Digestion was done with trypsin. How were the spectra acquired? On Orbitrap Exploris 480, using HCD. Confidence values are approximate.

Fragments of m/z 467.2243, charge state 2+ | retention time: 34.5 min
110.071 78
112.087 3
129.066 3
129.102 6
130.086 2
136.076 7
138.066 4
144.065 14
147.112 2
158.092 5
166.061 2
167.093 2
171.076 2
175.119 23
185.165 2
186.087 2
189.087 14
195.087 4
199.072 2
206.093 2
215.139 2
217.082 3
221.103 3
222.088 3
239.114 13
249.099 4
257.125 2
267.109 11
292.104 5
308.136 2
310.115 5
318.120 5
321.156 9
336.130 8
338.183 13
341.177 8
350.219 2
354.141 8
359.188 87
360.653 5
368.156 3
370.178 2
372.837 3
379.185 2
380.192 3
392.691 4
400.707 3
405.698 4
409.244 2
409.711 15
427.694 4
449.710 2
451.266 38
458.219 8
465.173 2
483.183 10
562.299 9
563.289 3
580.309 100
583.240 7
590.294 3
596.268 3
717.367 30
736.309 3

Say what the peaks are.
y1 +R = 175.12 | y2 +Y = 338.18 | y3 +I = 451.27 | y4 +E = 580.31 | y5 +H = 717.37 | y5^2+ = 359.19 | y6^2+ +T = 409.71 | b2 +DT = 217.08 | b3 +H = 354.14 | b4 +E = 483.18 | b5 +I = 596.27 | y1-NH3 = 158.09 | y2-NH3 = 321.16 | y4-H2O = 562.30 | y6-H2O^2+ = 400.71 | b2-H2O = 199.07 | b3-H2O = 336.13 | b4-H2O = 465.17 | a2 = 189.09 | precursor-H2O^2+ = 458.22 | TH-H2O internal = 221.10 | TH internal = 239.11 | HE-H2O internal = 249.10 | HE internal = 267.11 | THE internal = 368.16 | HEI internal = 380.19 | imm H = 110.07 | imm R-NH3 = 112.09 | imm Y = 136.08

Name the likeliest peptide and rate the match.
DTHEIYR 0.99

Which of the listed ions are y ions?
y1, y2, y3, y4, y5 and y6.

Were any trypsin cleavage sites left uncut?
Missed sites: 0.

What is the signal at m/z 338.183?
That's y2 at m/z 338.183, in other words the last 2 residues (YR), charge 1+.